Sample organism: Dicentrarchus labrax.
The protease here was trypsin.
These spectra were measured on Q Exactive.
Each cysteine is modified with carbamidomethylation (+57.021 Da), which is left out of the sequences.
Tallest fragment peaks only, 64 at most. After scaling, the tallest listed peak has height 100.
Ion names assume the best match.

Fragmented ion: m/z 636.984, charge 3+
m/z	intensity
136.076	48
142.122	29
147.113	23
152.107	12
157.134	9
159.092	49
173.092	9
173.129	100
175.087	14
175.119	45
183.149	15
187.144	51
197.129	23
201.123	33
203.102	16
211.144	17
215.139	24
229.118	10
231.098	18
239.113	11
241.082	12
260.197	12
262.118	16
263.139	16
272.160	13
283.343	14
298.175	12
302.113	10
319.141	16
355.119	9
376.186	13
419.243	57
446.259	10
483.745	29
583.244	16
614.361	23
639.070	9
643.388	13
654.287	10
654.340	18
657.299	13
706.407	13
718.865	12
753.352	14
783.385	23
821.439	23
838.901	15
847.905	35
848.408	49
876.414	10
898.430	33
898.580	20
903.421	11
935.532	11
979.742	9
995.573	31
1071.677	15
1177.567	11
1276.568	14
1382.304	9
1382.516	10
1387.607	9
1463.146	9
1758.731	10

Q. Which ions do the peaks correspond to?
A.
m/z 175.119: y(1)
m/z 419.243: y(3)
m/z 483.745: y(7)++
m/z 654.340: y(10)++
m/z 718.865: y(11)++
m/z 783.385: y(12)++
m/z 847.905: y(13)++
m/z 898.430: y(14)++
m/z 215.139: b(2)
m/z 1177.567: y(9)-NH3
m/z 838.901: y(13)-H2O++
m/z 197.129: b(2)-H2O
m/z 187.144: a(2)
m/z 848.408: y(13)++ isotope

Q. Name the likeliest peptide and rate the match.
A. {"LTEEELLDREFDMLR": "secure"}

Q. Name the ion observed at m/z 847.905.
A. m/z 847.905 is identified as y(13)++, representing the last 13 residues (EEELLDREFDMLR), charge 2+.

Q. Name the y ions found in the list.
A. y1, y3, y7, y10, y11, y12, y13 and y14.

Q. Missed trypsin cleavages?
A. Count: 1. Location: after R9.

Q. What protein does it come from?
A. non-specific serine/threonine protein kinase (bmp2k, A0A8P4JXK1), residues 636 to 650.